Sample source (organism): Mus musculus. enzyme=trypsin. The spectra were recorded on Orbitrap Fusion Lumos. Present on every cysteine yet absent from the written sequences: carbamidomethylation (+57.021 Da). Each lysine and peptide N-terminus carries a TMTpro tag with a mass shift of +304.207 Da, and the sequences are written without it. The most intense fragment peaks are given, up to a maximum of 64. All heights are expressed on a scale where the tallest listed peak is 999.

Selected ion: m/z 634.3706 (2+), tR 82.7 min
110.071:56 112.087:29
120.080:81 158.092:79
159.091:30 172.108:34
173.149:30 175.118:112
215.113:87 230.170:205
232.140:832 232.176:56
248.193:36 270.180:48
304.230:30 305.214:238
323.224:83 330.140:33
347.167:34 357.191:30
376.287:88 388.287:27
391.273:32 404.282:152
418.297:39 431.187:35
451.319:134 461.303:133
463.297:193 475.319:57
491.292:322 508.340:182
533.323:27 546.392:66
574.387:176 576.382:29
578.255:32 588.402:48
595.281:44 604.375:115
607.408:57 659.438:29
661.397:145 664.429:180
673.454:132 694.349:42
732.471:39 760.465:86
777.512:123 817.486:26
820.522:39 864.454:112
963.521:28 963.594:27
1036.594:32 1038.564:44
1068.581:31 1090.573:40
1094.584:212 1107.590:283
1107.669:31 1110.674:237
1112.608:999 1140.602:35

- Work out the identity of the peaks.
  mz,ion
175.118,y1 +R
232.140,y2 +G
347.167,y3 +D
595.281,y5 +FT
694.349,y6 +V
864.454,y8 +GI
404.282,b1 +V
461.303,b2 +G
574.387,b3 +I
673.454,b4 +V
820.522,b5 +F
1036.594,b7 +TD
158.092,y1-NH3
215.113,y2-NH3
330.140,y3-NH3
431.187,y4-NH3
578.255,y5-NH3
376.287,a1
546.392,a3
270.180,internal-GIV
112.087,Imm-R-NH3
120.080,Imm-F
305.214,intact tag

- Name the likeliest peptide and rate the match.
  1) VGIVFTDGR (prob. 90%)
2) VGLVFTDGR (prob. 5%)
The I/L forms fit the peaks equally well.

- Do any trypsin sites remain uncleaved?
  None were missed.

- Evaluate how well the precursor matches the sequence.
  Calculated m/z 634.3701 implies an error of +0.8 ppm.

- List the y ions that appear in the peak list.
  y1, y2, y3, y5, y6 and y8.